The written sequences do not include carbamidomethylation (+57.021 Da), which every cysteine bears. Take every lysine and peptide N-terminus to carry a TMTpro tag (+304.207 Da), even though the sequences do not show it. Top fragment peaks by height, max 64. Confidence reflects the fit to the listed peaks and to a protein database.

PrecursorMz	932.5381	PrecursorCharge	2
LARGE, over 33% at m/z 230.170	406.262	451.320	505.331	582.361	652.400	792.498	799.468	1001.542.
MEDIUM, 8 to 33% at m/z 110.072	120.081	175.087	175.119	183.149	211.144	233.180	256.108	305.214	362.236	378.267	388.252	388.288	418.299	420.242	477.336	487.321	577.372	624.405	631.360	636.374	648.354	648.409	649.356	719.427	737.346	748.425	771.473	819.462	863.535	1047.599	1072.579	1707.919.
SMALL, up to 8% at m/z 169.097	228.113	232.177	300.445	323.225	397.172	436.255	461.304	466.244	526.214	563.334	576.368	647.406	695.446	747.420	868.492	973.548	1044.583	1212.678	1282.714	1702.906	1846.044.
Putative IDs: {"TVFFW[Oxidation]APIMK": "high"}
Precursor mass error: +0.1 ppm | Cleavages seen: 9 of 9 | Organism: Homo sapiens | Observed mass: 1863.062 Da
Peaks accounted for:
- Imm-F, 120.08
- AP internal, 169.10
- PI-CO internal, 183.15
- PI internal, 211.14
- whole tag, 305.21
- a1, 378.27
- b1, 406.26
- y1, 451.32
- a2, 477.34
- b2-H2O, 487.32
- b2, 505.33
- y2, 582.36
- a3, 624.41
- b3, 652.40
- y3, 695.45
- a4, 771.47
- y4, 792.50
- b4, 799.47
- y5, 863.54
- a5, 973.55
- b5, 1001.54
- a6, 1044.58
- b6, 1072.58
- y7, 1212.68
- b8, 1282.71

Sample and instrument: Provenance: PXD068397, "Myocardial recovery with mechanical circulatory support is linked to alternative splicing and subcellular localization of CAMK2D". The sample is from Homo sapiens. The protease used was trypsin. Measured on Q Exactive HF-X. These are deconvoluted peaks, so an ion of higher charge, the precursor included, can appear at its 1+ m/z.